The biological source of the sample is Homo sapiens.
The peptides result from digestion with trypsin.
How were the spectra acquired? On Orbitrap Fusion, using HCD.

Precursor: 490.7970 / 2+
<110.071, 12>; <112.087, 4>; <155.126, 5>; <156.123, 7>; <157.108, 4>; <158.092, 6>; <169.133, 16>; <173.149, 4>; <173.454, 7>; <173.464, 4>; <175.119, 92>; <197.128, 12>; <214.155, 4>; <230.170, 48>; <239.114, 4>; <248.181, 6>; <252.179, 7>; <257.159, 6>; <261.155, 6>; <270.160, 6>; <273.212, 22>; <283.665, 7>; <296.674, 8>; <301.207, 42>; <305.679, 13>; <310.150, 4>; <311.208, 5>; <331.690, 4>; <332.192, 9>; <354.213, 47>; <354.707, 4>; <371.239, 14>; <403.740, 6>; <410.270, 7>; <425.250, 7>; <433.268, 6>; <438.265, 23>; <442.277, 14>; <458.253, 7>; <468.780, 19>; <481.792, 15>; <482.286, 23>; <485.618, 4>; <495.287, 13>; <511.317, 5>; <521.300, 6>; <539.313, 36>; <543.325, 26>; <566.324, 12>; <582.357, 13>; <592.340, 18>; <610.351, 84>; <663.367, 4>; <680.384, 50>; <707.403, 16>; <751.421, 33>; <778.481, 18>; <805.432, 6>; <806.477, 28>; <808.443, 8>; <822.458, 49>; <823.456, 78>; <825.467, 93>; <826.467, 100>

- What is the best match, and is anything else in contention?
  [+229.1629]-AHTAPVR, near certain

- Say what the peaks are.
  175.119 = y1, 371.239 = y3, 442.277 = y4, 543.325 = y5, 680.384 = y6, 301.207 = b1, 438.265 = b2, 539.313 = b3, 610.351 = b4, 305.679 = b4^2+, 707.403 = b5, 806.477 = b6, 403.740 = b6^2+, 157.108 = y1-18, 158.092 = y1-17, 257.159 = y2-17, 354.213 = y3-17, 425.250 = y4-17, 331.690 = y6-18^2+, 521.300 = b3-18, 592.340 = b4-18, 296.674 = b4-18^2+, 273.212 = a1, 410.270 = a2, 511.317 = a3, 582.357 = a4, 778.481 = a6, 481.792 = parent-18^2+, 482.286 = parent-17^2+, 169.133 = internal-PV-28, 197.128 = internal-PV, 239.114 = internal-HT, 310.150 = internal-HTA, 110.071 = immonium H, 112.087 = immonium R-17, 230.170 = intact tag

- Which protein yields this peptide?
  POC1 centriolar protein homolog B (POC1B, Q8TC44), residues 100 to 106.

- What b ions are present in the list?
  b1, b2, b3, b4, b5 and b6.

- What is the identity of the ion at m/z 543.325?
  m/z 543.325 represents y5, namely the last 5 residues (TAPVR), charge 1+.